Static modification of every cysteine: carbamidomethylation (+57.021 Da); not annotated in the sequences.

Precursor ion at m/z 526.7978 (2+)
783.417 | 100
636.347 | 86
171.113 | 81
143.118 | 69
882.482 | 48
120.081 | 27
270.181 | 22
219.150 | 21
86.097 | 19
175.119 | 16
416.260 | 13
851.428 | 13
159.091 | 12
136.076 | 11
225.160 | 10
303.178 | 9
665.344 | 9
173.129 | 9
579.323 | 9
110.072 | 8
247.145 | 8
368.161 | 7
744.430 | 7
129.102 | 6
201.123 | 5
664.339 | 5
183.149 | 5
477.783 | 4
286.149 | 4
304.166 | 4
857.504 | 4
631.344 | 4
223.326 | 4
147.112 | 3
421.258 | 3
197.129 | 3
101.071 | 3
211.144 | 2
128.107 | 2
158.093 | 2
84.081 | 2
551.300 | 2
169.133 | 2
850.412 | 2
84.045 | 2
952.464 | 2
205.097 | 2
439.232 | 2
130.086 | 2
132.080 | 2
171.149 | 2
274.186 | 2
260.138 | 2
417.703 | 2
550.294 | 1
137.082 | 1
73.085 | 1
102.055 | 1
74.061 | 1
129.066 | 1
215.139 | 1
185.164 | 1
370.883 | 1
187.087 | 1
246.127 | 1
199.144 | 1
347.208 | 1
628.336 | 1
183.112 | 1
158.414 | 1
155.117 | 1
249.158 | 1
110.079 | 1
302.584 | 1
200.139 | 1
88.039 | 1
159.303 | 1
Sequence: AVVFGYIGAR [99%]
Modified residues: none | Formula: C50H77N13O12 | Error: -0.4 ppm | Intensity explained: 77% | Bonds covered: 7 of 9 | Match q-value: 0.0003 | Protein match: Sulfite oxidase (BJF96_g10197, A0A2J8CWI5) | Residues: 291-300 | Observed mass: 1051.581 Da
Fragment annotation: imm. L/I 86.097; int(GA-CO) 101.071; imm. F 120.081; int(GA) 129.066; imm. Y 136.076; a2 143.118; y1-NH3 158.093; b2 171.113; int(VV-CO) 171.149; y1 175.119; int(VV) 199.144; int(FG) 205.097; int(VF-CO) 219.150; int(VF) 247.145; b3 270.181; y3-NH3 286.149; y3 303.178; int(VFG) 304.166; int(FGY) 368.161; y4 416.260; y5 579.323; y6 636.347; y7 783.417; y8 882.482

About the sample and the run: Organism of origin: Verticillium dahliae JR2. Sample details: strain: JR2; material: mycelium; medium: simulated xylem medium; time: 2 days; extract: GFP pull-down eluate. Enzymatic digestion was performed using trypsin. Tandem mass spectra were obtained on Q Exactive HF. Peaks come from MaxQuant's processed lists, in which most multiply charged fragments are given as 1+.